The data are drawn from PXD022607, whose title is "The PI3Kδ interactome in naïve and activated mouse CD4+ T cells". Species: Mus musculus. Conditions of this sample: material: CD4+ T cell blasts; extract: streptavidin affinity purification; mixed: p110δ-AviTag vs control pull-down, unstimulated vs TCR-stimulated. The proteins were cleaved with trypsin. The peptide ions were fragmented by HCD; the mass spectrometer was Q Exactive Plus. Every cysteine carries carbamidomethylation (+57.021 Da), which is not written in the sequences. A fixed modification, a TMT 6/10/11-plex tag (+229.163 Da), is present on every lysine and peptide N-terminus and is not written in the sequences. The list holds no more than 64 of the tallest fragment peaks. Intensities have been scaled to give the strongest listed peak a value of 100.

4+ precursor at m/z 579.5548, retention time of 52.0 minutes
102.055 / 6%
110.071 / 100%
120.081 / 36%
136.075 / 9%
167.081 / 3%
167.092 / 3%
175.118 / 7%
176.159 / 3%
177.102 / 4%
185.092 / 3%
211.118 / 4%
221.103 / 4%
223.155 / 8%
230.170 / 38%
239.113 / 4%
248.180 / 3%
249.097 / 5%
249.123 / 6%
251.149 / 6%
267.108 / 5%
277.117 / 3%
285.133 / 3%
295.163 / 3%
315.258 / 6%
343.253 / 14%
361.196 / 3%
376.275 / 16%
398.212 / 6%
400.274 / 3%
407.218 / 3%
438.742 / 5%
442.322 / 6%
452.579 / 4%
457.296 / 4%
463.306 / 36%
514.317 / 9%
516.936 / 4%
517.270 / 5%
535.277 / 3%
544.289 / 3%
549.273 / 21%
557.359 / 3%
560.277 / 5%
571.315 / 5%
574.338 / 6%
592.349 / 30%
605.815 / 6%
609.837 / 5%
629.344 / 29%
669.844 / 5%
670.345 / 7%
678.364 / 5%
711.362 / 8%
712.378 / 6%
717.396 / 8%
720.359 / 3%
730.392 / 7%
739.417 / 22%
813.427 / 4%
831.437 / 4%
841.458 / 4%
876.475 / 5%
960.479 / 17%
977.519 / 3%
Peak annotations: 376.275 (y1 +K), 463.306 (y2 +S), 592.349 (y3 +E), 739.417 (y4 +F), 876.475 (y5 +H), 438.742 (y5^2), 977.519 (y6 +T), 609.837 (y8^2 +IQ), 678.364 (y9^2 +H), 452.579 (y9^3), 343.253 (b1 +I), 400.274 (b2 +G), 457.296 (b3 +G), 514.317 (b4 +G), 629.344 (b5 +D), 730.392 (b6 +T), 831.437 (b7 +T), 960.479 (b8 +E), 549.273 (b9^2 +H), 605.815 (b10^2 +I), 669.844 (b11^2 +Q), 223.155 (y2-18^2), 574.338 (y3-18), 544.289 (y7-18^2), 712.378 (b6-18), 813.427 (b7-18), 711.362 (b12-18^2), 315.258 (a1), 211.118 (internal TH-28), 221.103 (internal TH-18), 239.113 (internal TH), 249.097 (internal EH-18), 249.123 (internal FE-28), 251.149 (internal HI), 267.108 (internal EH), 277.117 (internal FE), 285.133 (internal HF), 102.055 (imm E), 110.071 (imm H), 120.081 (imm F), 230.170 (tag ion), 670.345 (b11^2+i)
Sequence: IGGGDTTEHIQTHFESK, 75%; LGGGDTTEHIQTHFESK, 25%
These differ only by I and L, which have the same mass.
Measured neutral mass: 2314.190 Da